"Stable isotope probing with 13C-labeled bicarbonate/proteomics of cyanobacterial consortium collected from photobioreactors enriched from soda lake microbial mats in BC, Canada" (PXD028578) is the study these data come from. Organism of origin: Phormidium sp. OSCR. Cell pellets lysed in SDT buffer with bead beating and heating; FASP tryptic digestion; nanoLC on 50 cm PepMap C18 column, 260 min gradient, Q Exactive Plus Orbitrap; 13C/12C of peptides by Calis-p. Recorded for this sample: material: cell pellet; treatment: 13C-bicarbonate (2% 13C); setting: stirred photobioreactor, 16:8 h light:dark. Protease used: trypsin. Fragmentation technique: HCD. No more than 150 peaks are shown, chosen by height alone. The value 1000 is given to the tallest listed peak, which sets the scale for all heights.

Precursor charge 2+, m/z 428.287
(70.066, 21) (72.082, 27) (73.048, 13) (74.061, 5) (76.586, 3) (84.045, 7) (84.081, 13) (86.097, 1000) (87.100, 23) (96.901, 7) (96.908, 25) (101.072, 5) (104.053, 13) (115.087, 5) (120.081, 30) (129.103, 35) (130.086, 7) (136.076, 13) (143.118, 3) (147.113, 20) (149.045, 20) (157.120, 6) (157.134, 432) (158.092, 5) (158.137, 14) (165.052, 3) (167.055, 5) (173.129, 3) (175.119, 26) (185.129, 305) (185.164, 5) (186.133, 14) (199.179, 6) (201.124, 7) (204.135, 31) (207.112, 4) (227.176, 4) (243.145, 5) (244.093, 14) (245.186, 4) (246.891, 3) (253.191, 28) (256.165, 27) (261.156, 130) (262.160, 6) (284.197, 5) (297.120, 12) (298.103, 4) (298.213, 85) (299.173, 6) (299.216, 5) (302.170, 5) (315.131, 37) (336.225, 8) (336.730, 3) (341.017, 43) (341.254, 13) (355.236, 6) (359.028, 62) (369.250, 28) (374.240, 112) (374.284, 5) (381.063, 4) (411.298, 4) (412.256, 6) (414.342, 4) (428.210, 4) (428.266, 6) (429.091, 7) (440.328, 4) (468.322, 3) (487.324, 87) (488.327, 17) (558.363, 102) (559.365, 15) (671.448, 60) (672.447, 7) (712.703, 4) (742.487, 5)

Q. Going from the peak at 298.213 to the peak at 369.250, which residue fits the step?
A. The spacing of 71.037 matches alanine (A), whose residue mass is 71.037.

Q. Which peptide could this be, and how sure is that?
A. LALALLGGK
Est. probability: 99%
Alternatives: n/a

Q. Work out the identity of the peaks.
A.
ion	m/z
Imm-K-17	84.081
Imm-L/I	86.097
Imm-L/I isotope	87.100
y1-18	129.103
y1-17	130.086
y1	147.113
a2	157.134
a2 isotope	158.137
b2	185.129
b2 isotope	186.133
int LL-28	199.179
y2	204.135
int LL	227.176
y3-18	243.145
int ALA	256.165
y3	261.156
y3 isotope	262.160
int LLG	284.197
b3	298.213
b3 isotope	299.216
y7(2+)	336.225
a4	341.254
int ALLG	355.236
b4	369.250
y4	374.240
int LALL	411.298
y5	487.324
y5 isotope	488.327
y6	558.363
y6 isotope	559.365
y7	671.448
y7 isotope	672.447
y8	742.487